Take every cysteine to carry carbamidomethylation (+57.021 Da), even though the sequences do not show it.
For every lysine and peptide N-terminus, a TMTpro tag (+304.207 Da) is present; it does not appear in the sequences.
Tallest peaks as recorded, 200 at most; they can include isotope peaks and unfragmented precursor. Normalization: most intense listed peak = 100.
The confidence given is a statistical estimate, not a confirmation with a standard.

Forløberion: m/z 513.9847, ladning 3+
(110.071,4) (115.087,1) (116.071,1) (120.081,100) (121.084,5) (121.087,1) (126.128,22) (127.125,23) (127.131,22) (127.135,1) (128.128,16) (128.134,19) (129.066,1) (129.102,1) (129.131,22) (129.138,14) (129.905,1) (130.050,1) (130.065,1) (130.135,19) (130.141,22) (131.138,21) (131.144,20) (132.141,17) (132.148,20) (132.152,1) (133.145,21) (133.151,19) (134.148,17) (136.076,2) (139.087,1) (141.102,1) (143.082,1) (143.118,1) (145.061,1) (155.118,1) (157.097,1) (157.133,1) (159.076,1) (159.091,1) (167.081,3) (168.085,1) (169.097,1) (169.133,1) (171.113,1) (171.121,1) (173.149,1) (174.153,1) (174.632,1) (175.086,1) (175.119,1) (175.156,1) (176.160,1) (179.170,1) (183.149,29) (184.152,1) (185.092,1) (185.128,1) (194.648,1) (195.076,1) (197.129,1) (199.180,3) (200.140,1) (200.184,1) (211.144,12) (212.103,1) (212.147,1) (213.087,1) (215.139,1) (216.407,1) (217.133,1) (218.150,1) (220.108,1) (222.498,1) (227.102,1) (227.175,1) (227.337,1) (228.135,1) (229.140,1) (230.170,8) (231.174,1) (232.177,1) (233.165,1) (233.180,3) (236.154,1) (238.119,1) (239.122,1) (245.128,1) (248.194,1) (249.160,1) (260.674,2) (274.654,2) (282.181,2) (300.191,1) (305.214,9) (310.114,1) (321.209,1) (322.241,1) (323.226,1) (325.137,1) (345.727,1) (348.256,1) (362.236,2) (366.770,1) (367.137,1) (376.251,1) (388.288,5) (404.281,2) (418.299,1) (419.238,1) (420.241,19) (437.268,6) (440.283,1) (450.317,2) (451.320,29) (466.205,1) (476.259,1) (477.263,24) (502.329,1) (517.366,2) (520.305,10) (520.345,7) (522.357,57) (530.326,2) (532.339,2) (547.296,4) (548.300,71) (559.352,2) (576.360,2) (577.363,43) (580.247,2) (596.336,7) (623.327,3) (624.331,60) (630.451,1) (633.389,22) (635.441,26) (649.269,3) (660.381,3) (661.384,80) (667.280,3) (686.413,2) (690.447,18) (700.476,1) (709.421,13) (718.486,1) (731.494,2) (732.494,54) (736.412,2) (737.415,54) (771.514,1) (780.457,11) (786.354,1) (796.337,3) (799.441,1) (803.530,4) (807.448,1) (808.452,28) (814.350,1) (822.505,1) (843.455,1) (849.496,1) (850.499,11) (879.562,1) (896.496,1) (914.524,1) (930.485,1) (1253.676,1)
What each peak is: 451.320 y1 +K | 522.357 y2 +A | 635.441 y3 +L | 732.494 y4 +P | 879.562 y5 +F | 440.283 y5²⁺ | 420.241 b1 +D | 548.300 b2 +Q | 661.384 b3 +L | 808.452 b4 +F | 520.305 a2 | 633.389 a3 | 780.457 a4 | 157.133 internal LA-CO | 183.149 internal PL-CO | 185.128 internal LA | 211.144 internal PL | 217.133 internal FP-CO | 245.128 internal FP | 282.181 internal PLA | 120.081 immonium F | 305.214 intact tag | 126.128 reporter ion | 127.125 reporter ion | 127.131 reporter ion | 127.135 reporter ion | 128.128 reporter ion | 128.134 reporter ion | 129.131 reporter ion | 129.138 reporter ion | 130.135 reporter ion | 130.141 reporter ion | 131.138 reporter ion | 131.144 reporter ion | 132.141 reporter ion | 132.148 reporter ion | 132.152 reporter ion | 133.145 reporter ion | 133.151 reporter ion | 134.148 reporter ion | 121.084 immonium F 13C | 184.152 internal PL-CO 13C | 212.147 internal PL 13C
ID: DQLFPLAK
Match probability: 99%
Alternatives: none
Modifications: only the fixed ones
Source protein: Nitric oxide synthase 1 (Nos1, P29476)
Residues: 352-359
Stretches of unproven order: none

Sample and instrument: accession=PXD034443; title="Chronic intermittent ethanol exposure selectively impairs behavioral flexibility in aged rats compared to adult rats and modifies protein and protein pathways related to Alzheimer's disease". Derived from Rattus norvegicus. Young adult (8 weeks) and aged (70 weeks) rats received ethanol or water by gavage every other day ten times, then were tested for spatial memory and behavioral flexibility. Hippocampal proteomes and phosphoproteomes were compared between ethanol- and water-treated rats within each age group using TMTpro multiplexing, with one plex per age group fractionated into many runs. Conditions of this sample: material: hippocampus; time: young adult (8 weeks old at start); tmt mix: ethanol gavage and water gavage rats; fraction: 12. Enzymatic digestion was performed using trypsin. The experiment used Q Exactive HF as its mass spectrometer.